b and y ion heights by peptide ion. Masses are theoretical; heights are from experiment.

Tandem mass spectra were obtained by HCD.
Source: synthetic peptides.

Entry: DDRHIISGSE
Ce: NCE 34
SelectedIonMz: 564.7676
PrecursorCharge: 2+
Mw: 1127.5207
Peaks
(148.060 87) [y1]
(231.061 1) [b2]
(235.092 100) [y2]
(292.114 20) [y3]
(319.156 48) [b5^2]
(375.698 31) [b6^2]
(379.146 31) [y4]
(387.162 20) [b3]
(419.214 29) [b7^2]
(447.725 28) [b8^2]
(449.741 2) [y8^2]
(491.241 13) [b9^2]
(492.230 8) [y5]
(507.254 2) [y9^2]
(524.221 60) [b4]
(605.314 1) [y6]
(637.305 57) [b5]
(742.373 1) [y7]
(750.389 41) [b6]
(837.421 7) [b7]
(894.443 12) [b8]
(898.474 1) [y8]
(981.475 4) [b9]

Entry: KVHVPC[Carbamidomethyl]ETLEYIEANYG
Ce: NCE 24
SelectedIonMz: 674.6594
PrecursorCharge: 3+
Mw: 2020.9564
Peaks
(239.103 40) [y2]
(353.146 5) [y3]
(365.230 2) [b3]
(424.183 1) [y4]
(425.716 1) [b7^2]
(464.298 16) [b4]
(476.239 6) [b8^2]
(532.781 6) [b9^2]
(597.303 18) [b10^2]
(678.834 53) [b11^2]
(721.381 6) [b6]
(735.376 44) [b12^2]
(799.898 54) [b13^2]
(835.416 53) [b14^2]
(892.438 100) [b15^2]
(951.472 2) [b8]
(1193.598 5) [b10]
(1356.662 2) [b11]

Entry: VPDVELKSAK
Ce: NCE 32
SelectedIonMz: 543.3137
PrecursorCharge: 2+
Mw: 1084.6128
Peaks
(147.113 9) [y1]
(197.128 4) [b2]
(305.182 6) [y3]
(312.155 9) [b3]
(433.277 2) [y4]
(445.253 2) [y8^2]
(493.779 100) [y9^2]
(546.361 4) [y5]
(675.404 10) [y6]
(774.472 11) [y7]
(889.499 21) [y8]
(986.552 11) [y9]